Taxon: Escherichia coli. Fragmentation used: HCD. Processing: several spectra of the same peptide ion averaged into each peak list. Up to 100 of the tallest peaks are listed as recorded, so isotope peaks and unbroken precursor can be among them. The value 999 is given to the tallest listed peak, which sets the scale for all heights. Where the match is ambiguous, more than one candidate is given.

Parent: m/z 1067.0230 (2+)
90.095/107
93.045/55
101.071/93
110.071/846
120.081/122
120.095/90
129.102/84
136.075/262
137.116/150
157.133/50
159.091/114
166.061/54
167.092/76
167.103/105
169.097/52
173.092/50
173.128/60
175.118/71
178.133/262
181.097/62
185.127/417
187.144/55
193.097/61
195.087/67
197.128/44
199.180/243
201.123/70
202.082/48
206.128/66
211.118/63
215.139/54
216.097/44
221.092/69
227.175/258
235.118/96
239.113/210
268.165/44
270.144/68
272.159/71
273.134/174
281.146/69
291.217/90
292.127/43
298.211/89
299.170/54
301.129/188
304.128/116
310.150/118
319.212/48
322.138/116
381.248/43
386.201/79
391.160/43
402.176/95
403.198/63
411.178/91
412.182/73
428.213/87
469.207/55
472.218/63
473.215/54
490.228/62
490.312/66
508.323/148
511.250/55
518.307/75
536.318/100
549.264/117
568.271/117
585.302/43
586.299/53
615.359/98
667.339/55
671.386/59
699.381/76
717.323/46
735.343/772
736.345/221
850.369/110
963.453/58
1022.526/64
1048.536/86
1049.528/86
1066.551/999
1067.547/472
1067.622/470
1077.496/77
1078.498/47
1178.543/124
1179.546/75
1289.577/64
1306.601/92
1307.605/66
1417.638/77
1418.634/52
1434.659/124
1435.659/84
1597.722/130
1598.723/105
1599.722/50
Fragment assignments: immonium Q at 101.07; immonium H at 110.07; immonium Y at 136.08; immonium W at 159.09; int. AT at 173.09; y1+ at 185.13; a2+ at 199.18; int. NS at 202.08; int. TH-CO at 211.12; int. TN at 216.10; b2+ at 227.18; int. TH at 239.11; y2+ at 272.16; int. HY-CO at 273.13; int. YQ at 292.13; b3+ at 298.21; int. HY at 301.13; int. ATH at 310.15; b4-H2O+ at 381.25; y3+ at 386.20; int. THY at 402.18; int. QQTN at 472.22; int. ATHY at 473.22; a5+ at 508.32; b5-H2O+ at 518.31; b5+ at 536.32; y4+ at 549.26; a6+ at 671.39; b6+ at 699.38; y5+ at 735.34; y5+ iso1 at 736.35; y6+ at 850.37; y7+ at 963.45; y8+ at 1077.50; y8+ iso1 at 1078.50; y9+ at 1178.54; y9+ iso1 at 1179.55; y10-NH3+ at 1289.58; y10+ at 1306.60; y10+ iso1 at 1307.61; y11-NH3+ at 1417.64; y11-NH3+ iso1 at 1418.63; y11+ at 1434.66; y11+ iso1 at 1435.66; y12+ at 1597.72; y12+ iso1 at 1598.72; y12+ iso2 at 1599.72
Candidate peptides:
1. LLATHYQQTNLDWYNSR(+10), secure
Molecular formula: C89[13C]6H139N23[15N]4O29; Share of listed intensity explained: 53%; Source protein: LPS-assembly protein LptD (lptD, P31554)